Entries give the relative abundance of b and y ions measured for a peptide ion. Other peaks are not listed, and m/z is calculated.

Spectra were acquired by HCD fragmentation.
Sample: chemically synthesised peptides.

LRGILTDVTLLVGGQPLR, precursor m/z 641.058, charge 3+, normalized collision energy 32
175.12	70	y1
363.72	20	y7^2
385.26	130	y3
420.26	10	y8^2
434.77	40	b8^2
440.30	20	b4
485.29	180	b9^2
513.31	40	y4
541.83	60	b10^2
553.38	40	b5
570.34	240	y5
598.37	40	b11^2
627.36	999	y6
654.43	30	b6
726.43	629	y7
769.46	160	b7
839.51	250	y8
868.53	100	b8
952.59	130	y9
969.57	230	b9
1053.64	20	y10
1082.66	290	b10
1195.74	110	b11

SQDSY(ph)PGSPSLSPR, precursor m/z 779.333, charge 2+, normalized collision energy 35
175.12	30	y1
216.10	150	b2
272.17	90	y2
331.12	150	b3
359.20	60	y3
418.16	20	b4
449.24	30	y9^2
472.29	10	y4
656.37	230	y6
743.40	40	y7
800.43	60	y8
897.48	999	y9
1140.51	40	y10
1227.54	60	y11
1342.57	80	y12

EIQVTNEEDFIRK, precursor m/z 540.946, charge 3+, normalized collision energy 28
147.11	20	y1
243.13	50	b2
282.19	20	y4^2
303.21	40	y2
339.70	10	y5^2
371.19	20	b3
404.22	20	y6^2
416.30	20	y3
468.74	40	y7^2
525.76	190	y8^2
563.37	60	y4
576.29	999	y9^2
625.82	689	y10^2
678.39	60	y5
689.85	260	y11^2
807.44	50	y6
936.48	40	y7
1050.52	30	y8
1151.57	40	y9

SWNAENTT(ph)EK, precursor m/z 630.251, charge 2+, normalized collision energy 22
147.11	30	y1
274.12	679	b2
276.16	30	y2
388.16	120	b3
457.17	40	y3
459.20	90	b4
493.69	50	y8^2
558.22	50	y4
586.73	50	y9^2
588.24	40	b5
672.26	110	y5
702.28	20	b6
801.30	220	y6
872.34	340	y7
986.38	999	y8

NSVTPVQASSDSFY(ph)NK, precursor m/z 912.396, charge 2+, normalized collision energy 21
202.08	80	b2
261.16	40	y2
301.15	310	b3
402.20	719	b4
504.19	80	y3
598.32	70	b6
651.25	30	y4
711.80	579	y12^2
726.38	70	b7
738.29	80	y5
762.32	410	y13^2
797.42	70	b8
811.86	220	y14^2
853.31	20	y6
884.45	30	b9
940.34	80	y7
1027.38	150	y8
1086.51	20	b11
1098.41	180	y9
1226.47	90	y10
1320.61	20	b13
1325.54	20	y11
1422.59	999	y12
1523.64	270	y13

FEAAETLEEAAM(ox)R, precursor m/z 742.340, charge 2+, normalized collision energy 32
175.12	70	y1
277.12	999	b2
322.15	50	y2
348.16	679	b3
393.19	100	y3
419.19	110	b4
464.23	180	y4
548.24	40	b5
593.27	230	y5
649.28	30	b6
722.31	400	y6
835.40	300	y7
936.45	450	y8
1065.49	270	y9
1136.53	200	y10
1207.56	250	y11
1336.60	10	y12

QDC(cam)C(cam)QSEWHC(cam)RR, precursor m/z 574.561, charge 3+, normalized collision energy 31
175.12	150	y1
244.09	160	b2
246.13	50	y3^2
314.66	110	y4^2
404.12	100	b3
407.70	330	y5^2
472.22	130	y6^2
491.25	30	y3
515.74	869	y7^2
579.76	709	y8^2
659.78	999	y9^2
739.80	759	y10^2
774.28	40	b11^2
797.31	410	y11^2